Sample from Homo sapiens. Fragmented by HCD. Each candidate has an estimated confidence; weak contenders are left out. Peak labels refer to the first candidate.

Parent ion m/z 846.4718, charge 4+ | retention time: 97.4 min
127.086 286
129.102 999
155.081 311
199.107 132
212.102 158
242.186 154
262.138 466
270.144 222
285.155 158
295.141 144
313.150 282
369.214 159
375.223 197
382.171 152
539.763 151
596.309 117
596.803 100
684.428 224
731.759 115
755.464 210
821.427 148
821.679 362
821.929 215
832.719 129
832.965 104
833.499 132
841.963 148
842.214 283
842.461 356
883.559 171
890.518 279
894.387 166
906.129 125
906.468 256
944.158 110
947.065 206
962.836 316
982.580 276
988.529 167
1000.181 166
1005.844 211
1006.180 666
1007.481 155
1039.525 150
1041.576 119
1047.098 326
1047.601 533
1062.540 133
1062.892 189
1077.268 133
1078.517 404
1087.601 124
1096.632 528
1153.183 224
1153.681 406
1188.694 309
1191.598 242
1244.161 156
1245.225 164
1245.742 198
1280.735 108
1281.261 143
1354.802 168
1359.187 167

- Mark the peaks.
    127.086 a2
  155.081 b2
  212.102 b3
  242.186 int LK
  262.138 y2
  285.155 a4
  295.141 b4-H2O
  313.150 b4
  375.223 y3
  382.171 b5-H2O
  684.428 y6
  755.464 y7
  833.499 y16 2+
  841.963 prec-H2O 4+
  842.214 prec-NH3 4+
  842.461 prec-NH3 4+ iso1
  883.559 y8
  890.518 y17 2+
  947.065 y18 2+
  982.580 y19 2+
  1007.481 b10
  1047.098 y20 2+
  1047.601 y20 2+ iso1
  1078.517 b11
  1096.632 y21 2+
  1153.183 y22 2+
  1153.681 y22 2+ iso1
  1188.694 y23 2+
  1191.598 b12
  1245.225 y24 2+

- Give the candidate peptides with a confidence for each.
  1. GPGTSFEFALAIVEALNGKEVAAQVKAPLVLKD	firm
Likely interfering peptide: TPAVEGLTEAEEEELRAELTKVEEEIVTLR/4 at m/z 846.69, with b2 199.107, b3 270.144, b4 369.214, y8 988.529, y9 1087.601